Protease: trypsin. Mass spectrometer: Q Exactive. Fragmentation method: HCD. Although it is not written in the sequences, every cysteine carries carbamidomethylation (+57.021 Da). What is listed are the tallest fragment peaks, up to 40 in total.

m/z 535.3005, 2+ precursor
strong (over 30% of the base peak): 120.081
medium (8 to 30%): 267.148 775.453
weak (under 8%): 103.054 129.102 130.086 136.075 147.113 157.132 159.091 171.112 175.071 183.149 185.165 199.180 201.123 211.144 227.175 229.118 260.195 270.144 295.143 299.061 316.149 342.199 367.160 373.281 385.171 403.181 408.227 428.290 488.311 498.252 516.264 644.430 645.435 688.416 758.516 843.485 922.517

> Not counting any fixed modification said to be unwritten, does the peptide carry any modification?
No modification to report.

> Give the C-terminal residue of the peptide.
Lysine, written K.

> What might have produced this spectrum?
FFSSLDLLK [99%]

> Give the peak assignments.
147.113 -> y1, 260.195 -> y2, 373.281 -> y3, 488.311 -> y4, 688.416 -> y6, 775.453 -> y7, 922.517 -> y8, 295.143 -> b2, 129.102 -> y1-H2O, 130.086 -> y1-NH3, 267.148 -> a2, 175.071 -> int(SS), 199.180 -> int(LL-CO), 201.123 -> int(SL), 227.175 -> int(LL), 229.118 -> int(LD), 316.149 -> int(SLD), 342.199 -> int(LDL), 403.181 -> int(SSLD), 120.081 -> F immonium

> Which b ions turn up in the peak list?
b2.

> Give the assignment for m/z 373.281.
m/z: 373.281 | Ion: y3 | Description: the last 3 residues (LLK), charge 1+

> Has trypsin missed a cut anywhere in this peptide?
No site was missed.